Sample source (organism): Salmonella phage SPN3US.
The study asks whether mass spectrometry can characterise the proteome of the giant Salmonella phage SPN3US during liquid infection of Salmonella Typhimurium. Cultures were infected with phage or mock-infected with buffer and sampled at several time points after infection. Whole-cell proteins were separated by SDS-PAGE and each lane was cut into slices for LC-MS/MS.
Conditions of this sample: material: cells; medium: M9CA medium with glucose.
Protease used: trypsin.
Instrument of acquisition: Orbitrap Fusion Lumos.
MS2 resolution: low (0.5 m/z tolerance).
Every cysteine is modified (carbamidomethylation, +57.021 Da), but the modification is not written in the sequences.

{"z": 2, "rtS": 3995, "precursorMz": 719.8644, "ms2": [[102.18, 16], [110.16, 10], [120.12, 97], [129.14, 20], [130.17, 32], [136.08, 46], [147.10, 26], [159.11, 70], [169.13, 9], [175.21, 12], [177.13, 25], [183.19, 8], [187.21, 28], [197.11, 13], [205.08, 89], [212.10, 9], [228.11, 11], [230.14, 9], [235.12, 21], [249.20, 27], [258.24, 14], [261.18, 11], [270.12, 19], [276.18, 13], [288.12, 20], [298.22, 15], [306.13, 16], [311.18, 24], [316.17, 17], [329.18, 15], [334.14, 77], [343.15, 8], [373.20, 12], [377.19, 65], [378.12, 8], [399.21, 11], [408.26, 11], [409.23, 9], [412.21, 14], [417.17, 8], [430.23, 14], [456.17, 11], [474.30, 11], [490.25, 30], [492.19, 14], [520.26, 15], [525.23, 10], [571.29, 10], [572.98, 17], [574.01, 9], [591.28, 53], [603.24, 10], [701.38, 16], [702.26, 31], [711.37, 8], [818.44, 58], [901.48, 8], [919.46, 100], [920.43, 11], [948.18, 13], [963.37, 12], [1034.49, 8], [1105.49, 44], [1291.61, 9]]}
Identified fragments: y1 +K at 147.10; y2 +E at 276.18; y3 +T at 377.19; y4 +I at 490.25; y5 +T at 591.28; y7 +VQ at 818.44; y8 +T at 919.46; y9 +W at 1105.49; y11 +GE at 1291.61; b2 +FG at 205.08; b3 +E at 334.14; b4 +W at 520.26; y1-H2O at 129.14; y6-H2O at 701.38; y8-H2O at 901.48; b3-H2O at 316.17; b5-H2O at 603.24; b6-H2O at 702.26; a2 at 177.13; a3 at 306.13; a4 at 492.19; a9 at 1034.49; imm W at 159.11; y3 13C at 378.12; y8 13C at 920.43
Candidate sequences: {"FGEWTVQTITEK": "99%"}
Mods: none
Calculated monoisotopic mass: 1437.7140 Da
Explained intensity: 56%
Bond coverage: 10 of 11
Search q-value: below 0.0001
Source protein: Putative virion structural protein 21 (SPN3US_0203, G5DEU6)
Protein positions: 318-329
Species: Salmonella phage
Precursor neutral mass: 1437.714 Da
Stretches of unproven order: V6-Q7